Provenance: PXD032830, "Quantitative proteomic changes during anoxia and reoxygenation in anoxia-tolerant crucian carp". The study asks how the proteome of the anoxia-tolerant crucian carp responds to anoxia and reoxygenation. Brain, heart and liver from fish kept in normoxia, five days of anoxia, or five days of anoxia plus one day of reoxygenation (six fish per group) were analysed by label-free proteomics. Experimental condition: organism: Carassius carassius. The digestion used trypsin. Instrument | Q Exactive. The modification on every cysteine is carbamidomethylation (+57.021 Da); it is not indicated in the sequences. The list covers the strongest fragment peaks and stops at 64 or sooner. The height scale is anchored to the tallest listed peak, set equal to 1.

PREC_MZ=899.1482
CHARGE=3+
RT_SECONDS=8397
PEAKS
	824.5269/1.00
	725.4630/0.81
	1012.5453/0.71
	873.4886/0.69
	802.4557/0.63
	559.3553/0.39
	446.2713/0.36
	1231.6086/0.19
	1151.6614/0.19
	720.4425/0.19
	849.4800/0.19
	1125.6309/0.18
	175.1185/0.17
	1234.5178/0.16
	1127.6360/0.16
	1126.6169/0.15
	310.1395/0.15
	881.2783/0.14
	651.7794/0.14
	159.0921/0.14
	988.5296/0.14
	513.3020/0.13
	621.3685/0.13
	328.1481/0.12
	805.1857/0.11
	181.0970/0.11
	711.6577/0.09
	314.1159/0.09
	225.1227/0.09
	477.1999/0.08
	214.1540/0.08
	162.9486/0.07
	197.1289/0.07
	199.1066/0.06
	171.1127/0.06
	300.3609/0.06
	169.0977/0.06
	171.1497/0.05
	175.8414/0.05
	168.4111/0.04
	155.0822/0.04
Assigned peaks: 175.1185 y1, 446.2713 y4, 559.3553 y5, 802.4557 y7, 873.4886 y8, 988.5296 y9, 1231.6086 y11, 513.3020 b5, 725.4630 b7, 824.5269 b8, 1151.6614 b11, 169.0977 b2-NH3, 199.1066 b4-NH3^2, 171.1127 int(GI), 197.1289 int(VP), 310.1395 int(PTE-H2O), 328.1481 int(PTE), 159.0921 W immonium
Putative peptide: KGDIVLVVPTELAEDQDAGWLTGIR, good, 90%
Modifications: none
Chemical formula: C120H195N31O39
Monoisotopic mass: 2694.4228 Da
Precursor error: -0.0 ppm
Cleavages seen: 11 of 24
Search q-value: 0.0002